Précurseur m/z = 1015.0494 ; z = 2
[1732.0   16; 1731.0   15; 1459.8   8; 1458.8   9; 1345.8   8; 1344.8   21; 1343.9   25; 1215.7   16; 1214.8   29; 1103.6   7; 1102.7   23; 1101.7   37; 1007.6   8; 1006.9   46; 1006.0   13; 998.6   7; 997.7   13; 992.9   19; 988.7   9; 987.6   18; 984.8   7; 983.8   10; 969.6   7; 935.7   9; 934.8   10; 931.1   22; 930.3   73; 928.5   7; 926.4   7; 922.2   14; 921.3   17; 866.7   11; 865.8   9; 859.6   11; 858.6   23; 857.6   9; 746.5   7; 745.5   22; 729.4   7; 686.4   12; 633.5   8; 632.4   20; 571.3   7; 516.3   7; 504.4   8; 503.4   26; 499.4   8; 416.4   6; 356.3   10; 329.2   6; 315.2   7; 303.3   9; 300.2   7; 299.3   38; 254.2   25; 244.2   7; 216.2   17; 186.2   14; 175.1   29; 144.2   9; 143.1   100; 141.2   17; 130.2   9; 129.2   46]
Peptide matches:
* (cam)-LKGTNDELNELLESLKR - 85%
PTMs: carbamidomethylation on the N-terminus
Elemental formula: C86H149N25O31
Calculated monoisotopic mass: 2028.0851 Da
Precursor mass error: -0.4 ppm
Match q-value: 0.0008
Order not fixed by the main ion series: T4-N5
Peak assignments:
[1732.0   16 (y15 isotope); 1731.0   15 (y15); 1459.8   8 (y12 isotope); 1458.8   9 (y12); 1345.8   8 (?); 1344.8   21 (y11 isotope); 1343.9   25 (y11); 1215.7   16 (y10 isotope); 1214.8   29 (y10); 1103.6   7 (?); 1102.7   23 (y9 isotope); 1101.7   37 (y9); 1007.6   8 (?); 1006.9   46 (?); 1006.0   13 (parent-H2O 2+); 998.6   7 (?); 997.7   13 (?); 992.9   19 (?); 988.7   9 (y8 isotope); 987.6   18 (y8); 984.8   7 (?); 983.8   10 (?); 969.6   7 (y8-H2O); 935.7   9 (?); 934.8   10 (?); 931.1   22 (?); 930.3   73 (y16 2+); 928.5   7 (b8); 926.4   7 (?); 922.2   14 (?); 921.3   17 (?); 866.7   11 (?); 865.8   9 (?); 859.6   11 (y7 isotope); 858.6   23 (y7); 857.6   9 (?); 746.5   7 (y6 isotope); 745.5   22 (y6); 729.4   7 (?); 686.4   12 (b6); 633.5   8 (y5 isotope); 632.4   20 (y5); 571.3   7 (b5); 516.3   7 (?); 504.4   8 (y4 isotope); 503.4   26 (y4); 499.4   8 (?); 416.4   6 (y3); 356.3   10 (b3); 329.2   6 (?); 315.2   7 (?); 303.3   9 (y2); 300.2   7 (?); 299.3   38 (b2); 254.2   25 (?); 244.2   7 (?); 216.2   17 (?); 186.2   14 (?); 175.1   29 (y1); 144.2   9 (?); 143.1   100 (a1); 141.2   17 (?); 130.2   9 (?); 129.2   46 (?)]

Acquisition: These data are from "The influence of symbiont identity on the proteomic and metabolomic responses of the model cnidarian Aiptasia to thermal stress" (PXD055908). Organism(s): Exaiptasia diaphana. Sample conditions: material: host tissue fraction (symbionts removed). Proteins were digested with trypsin. These are HCD spectra acquired on Orbitrap Fusion Lumos. The fragment scans are low resolution (about ±0.5 m/z).